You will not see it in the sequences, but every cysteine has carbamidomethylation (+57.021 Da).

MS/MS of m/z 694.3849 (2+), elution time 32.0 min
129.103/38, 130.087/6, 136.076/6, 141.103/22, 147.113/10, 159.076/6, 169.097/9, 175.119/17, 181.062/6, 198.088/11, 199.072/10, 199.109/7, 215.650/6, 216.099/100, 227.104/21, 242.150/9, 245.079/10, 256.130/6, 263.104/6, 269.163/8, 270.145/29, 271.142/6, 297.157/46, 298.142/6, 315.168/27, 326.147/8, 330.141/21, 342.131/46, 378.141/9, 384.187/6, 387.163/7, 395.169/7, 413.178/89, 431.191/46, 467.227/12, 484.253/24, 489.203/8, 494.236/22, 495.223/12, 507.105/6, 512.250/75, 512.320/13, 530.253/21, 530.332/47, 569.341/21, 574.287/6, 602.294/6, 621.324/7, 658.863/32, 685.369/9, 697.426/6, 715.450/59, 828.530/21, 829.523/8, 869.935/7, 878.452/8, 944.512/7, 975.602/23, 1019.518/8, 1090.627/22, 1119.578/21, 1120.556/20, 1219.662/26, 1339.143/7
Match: APEDFLGKGPTKK
P(correct): 0.99
PTMs: none
Chemical formula: C63H102N16O19
Theoretical neutral mass: 1386.7507 Da
Mass error: +3.3 ppm
Bond coverage: 8 of 12
Protein match: THO complex subunit 1 (THOC1, Q96FV9)
Residues: 418-430
Organism: Homo sapiens
Assigned peaks: 715.450 [y7] | 530.332 [y5] | 342.131 [int PED] | 129.103 [y1-H2O] | 658.863 [y12(2+)] | 270.145 [a3] | 1219.662 [y11] | 975.602 [y9] | 141.103 [a2] | 1090.627 [y10] | 828.530 [y8] | 512.320 [y5-H2O] | 147.113 [y1] | 685.369 [precursor-H2O(2+)] | 169.097 [b2] | 621.324 [b12(2+)] | 256.130 [int GPT] | 697.426 [y7-H2O] | 298.142 [b3] | 130.087 [y1-NH3]

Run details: The material is from Homo sapiens. Fragmentation by HCD.